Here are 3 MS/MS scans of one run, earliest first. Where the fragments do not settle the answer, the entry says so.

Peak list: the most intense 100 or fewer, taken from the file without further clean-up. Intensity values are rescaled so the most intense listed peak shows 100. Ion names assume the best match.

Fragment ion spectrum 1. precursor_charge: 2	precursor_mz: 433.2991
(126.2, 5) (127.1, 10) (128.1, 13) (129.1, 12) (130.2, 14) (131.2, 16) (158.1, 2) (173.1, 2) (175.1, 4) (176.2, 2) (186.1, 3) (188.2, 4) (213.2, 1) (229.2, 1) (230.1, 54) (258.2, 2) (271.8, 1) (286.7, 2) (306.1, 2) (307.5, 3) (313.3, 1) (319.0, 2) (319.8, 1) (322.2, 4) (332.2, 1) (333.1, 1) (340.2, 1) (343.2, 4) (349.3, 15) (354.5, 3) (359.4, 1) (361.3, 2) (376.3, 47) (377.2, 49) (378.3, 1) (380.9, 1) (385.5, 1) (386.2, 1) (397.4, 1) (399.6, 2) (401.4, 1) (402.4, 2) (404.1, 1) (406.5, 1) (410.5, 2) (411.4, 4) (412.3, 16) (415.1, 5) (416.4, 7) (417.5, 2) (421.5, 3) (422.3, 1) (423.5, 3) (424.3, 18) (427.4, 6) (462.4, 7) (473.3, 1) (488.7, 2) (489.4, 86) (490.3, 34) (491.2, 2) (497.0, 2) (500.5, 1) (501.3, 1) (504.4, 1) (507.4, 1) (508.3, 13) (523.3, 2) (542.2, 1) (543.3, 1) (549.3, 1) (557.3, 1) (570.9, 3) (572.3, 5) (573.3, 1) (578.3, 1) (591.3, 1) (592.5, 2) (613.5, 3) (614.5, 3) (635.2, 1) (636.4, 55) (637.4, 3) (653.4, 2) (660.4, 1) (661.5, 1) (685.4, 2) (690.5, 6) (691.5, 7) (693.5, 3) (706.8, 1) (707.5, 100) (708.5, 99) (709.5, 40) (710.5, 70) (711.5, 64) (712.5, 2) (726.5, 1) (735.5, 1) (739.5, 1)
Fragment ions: nothing assigned
Peptide call: unassigned

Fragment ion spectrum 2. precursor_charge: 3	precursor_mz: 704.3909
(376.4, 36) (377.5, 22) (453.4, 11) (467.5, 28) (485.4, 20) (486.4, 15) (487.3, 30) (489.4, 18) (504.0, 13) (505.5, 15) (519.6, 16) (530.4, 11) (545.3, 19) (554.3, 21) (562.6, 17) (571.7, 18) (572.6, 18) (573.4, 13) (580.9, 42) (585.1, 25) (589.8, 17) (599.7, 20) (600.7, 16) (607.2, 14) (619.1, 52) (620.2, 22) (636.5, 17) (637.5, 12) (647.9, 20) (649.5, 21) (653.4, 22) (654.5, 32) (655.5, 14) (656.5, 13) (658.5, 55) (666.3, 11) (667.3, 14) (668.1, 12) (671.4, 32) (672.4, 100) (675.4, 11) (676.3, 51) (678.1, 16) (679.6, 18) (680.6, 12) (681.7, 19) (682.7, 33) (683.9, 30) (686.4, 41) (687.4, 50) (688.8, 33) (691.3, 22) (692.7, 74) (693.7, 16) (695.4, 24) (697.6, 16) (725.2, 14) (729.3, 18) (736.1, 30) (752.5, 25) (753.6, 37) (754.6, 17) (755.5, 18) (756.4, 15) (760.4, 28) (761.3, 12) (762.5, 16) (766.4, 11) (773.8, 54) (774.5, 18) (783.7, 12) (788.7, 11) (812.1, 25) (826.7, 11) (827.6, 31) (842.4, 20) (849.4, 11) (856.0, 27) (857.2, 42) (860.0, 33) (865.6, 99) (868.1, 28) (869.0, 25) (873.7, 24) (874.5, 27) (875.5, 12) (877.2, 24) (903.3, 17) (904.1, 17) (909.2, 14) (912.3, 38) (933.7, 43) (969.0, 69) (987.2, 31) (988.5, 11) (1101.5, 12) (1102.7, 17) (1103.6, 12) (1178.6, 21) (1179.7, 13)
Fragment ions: nothing assigned
Peptide call: no confident match

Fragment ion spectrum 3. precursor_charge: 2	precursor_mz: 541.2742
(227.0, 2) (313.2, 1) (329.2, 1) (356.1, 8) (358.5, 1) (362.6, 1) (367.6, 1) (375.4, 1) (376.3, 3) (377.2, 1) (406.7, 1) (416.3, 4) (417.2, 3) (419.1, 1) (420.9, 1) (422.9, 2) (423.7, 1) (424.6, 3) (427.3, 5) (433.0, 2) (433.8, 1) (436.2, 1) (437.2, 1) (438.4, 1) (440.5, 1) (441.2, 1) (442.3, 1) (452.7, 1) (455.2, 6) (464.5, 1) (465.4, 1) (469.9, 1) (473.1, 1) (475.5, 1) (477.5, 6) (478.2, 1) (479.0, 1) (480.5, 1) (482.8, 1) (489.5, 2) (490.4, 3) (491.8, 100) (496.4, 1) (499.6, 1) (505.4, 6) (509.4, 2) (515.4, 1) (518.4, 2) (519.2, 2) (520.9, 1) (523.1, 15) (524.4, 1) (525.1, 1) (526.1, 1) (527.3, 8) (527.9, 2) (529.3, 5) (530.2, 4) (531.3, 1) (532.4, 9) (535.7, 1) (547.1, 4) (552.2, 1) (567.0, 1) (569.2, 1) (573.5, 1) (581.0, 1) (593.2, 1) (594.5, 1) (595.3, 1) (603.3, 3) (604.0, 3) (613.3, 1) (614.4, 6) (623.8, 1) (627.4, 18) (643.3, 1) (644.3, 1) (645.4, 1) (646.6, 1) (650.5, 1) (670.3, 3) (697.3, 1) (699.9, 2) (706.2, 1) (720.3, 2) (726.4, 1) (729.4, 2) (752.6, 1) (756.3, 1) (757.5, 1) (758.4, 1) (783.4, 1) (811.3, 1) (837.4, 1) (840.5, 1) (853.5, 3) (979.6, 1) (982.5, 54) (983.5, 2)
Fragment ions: 505.4 is y2, 490.4 is b4, 532.4 is prec-H2O^2+
Peptide call: [Acetyl]-M[Oxidation]SVNSEK[TMT6plex]
Assignment confidence: less likely

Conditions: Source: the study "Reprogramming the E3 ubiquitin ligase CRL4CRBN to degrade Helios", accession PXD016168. The sample comes from Homo sapiens. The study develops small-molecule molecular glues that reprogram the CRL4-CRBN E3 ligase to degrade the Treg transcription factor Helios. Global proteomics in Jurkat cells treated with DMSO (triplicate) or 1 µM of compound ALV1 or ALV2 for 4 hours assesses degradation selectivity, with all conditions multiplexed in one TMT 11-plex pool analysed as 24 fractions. Experimental condition: run type: fraction series; strain: Jurkat; material: cells; health: T-cell acute lymphoblastic leukemia cell line; time: 4 hours; tmt channels: vehicle (DMSO) x3, ALV1 1 µM, ALV2 1 µM; fraction: 9. The digest was prepared with trypsin. Mass spectrometer Orbitrap Fusion Lumos, fragmentation CID. MS2 resolution: low (0.5 m/z tolerance).